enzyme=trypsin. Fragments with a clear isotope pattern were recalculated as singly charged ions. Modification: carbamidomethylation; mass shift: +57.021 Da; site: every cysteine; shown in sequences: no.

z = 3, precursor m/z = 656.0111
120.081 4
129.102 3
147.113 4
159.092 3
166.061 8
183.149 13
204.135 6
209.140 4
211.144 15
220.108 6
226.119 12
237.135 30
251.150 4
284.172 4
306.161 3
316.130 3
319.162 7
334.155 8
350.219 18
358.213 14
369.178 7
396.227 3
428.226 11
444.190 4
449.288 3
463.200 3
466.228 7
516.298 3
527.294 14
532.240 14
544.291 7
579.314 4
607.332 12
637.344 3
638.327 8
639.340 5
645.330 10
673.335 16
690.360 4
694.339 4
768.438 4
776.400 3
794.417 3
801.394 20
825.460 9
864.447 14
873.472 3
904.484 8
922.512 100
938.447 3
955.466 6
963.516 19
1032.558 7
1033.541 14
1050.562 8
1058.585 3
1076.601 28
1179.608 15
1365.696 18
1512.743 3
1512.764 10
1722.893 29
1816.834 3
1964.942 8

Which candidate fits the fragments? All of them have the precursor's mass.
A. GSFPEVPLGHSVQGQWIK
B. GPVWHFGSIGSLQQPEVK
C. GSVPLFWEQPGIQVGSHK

C, that is, GSVPLFWEQPGIQVGSHK.

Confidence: very high
What each peak is:
120.081: immonium F
129.102: y1-H2O
147.113: y1
159.092: immonium W
183.149: internal PL-CO
211.144: internal PL
226.119: b3-H2O
284.172: y2
306.161: internal FW-CO
316.130: internal WE
334.155: internal FW
358.213: internal PLF
396.227: internal QPGI
428.226: y4
444.190: internal WEQ
463.200: internal FWE
527.294: y5
544.291: internal PLFW
637.344: y6-H2O
638.327: y6-NH3
673.335: internal PLFWE
768.438: y7
801.394: internal PLFWEQ
825.460: y8
922.512: y9
1032.558: y10-H2O
1033.541: y10-NH3
1050.562: y10
1179.608: y11
1365.696: y12
1512.764: y13
1722.893: y15